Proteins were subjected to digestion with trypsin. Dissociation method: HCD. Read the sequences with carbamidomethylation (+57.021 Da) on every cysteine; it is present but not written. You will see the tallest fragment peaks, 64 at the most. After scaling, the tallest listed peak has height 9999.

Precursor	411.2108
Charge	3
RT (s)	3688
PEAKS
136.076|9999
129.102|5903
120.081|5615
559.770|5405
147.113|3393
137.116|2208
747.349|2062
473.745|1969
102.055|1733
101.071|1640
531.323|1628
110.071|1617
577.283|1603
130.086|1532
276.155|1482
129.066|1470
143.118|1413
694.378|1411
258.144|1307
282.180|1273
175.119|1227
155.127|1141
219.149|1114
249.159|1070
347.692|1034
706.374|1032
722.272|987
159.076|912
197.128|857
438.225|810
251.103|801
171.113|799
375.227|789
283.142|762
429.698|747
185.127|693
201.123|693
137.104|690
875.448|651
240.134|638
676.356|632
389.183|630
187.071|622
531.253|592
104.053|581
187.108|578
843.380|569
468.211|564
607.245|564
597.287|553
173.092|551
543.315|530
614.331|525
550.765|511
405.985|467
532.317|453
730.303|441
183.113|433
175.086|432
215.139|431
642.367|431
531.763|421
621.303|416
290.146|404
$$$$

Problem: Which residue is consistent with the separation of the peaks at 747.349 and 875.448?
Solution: Observed 128.099, residue mass 128.095, matched to lysine (K).

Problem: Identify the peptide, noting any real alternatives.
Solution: IGN[Deamidated]AKGDDALEK
How sure: confident

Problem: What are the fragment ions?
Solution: imm E at 102.055, y1-H2O at 129.102, y1-NH3 at 130.086, a2 at 143.118, y1 at 147.113, b2 at 171.113, a3 at 258.144, y2 at 276.155, y8++ at 438.225, y9++ at 473.745, y10++ at 531.253, y11-H2O++ at 550.765, y11++ at 559.770, y7 at 747.349, b9 at 843.380, y8 at 875.448